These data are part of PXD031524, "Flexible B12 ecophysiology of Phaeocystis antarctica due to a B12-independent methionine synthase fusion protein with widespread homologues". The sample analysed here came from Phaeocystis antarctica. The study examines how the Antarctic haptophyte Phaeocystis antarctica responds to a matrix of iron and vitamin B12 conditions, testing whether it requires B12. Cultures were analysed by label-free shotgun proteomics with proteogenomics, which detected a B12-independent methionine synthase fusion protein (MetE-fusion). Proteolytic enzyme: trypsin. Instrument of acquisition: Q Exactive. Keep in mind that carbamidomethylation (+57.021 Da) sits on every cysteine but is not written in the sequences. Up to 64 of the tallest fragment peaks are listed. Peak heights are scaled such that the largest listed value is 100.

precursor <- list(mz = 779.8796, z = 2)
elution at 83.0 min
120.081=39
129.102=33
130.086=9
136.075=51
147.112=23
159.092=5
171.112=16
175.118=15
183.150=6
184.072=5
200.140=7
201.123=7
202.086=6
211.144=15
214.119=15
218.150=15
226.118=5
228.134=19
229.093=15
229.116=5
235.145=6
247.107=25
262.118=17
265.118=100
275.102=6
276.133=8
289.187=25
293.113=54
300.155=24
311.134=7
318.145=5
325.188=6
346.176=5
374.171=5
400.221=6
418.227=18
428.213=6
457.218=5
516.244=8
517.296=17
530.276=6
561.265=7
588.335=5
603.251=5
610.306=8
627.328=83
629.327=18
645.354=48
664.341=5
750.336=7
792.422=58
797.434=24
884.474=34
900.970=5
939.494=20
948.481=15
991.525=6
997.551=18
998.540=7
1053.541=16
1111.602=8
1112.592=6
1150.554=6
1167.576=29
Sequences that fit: {"EYVNNFFGAVEAAK": "99%"}
Mods: none | Chemical formula: C72H103N17O22 | Error: -1.1 ppm | Intensity explained: 64% | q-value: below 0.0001 | Protein: Glutathione transferase (PANT1444_LOCUS10887, A0A7S0ENP0) | Location: 210-223 | Species: Phaeocystis antarctica | Order not fixed by the main ion series: E1-Y2
Fragment assignments: y(1) 147.112, y(2) 218.150, y(3) 289.187, y(4) 418.227, y(5) 517.296, y(6) 588.335, y(7) 645.354, y(8) 792.422, y(9) 939.494, y(10) 1053.541, y(11) 1167.576, b(2) 293.113, y(1)-H2O 129.102, y(1)-NH3 130.086, y(2)-H2O 200.140, y(2)-NH3 201.123, y(4)-H2O 400.221, y(11)-NH3 1150.554, b(2)-H2O 275.102, b(3)-H2O 374.171, a(2) 265.118, int AV 171.112, int VN 214.119, int GAV 228.134, int NN 229.093, int VE 229.116, int NF 262.118, int FGA 276.133, int AVE 300.155, Imm-F 120.081, Imm-Y 136.075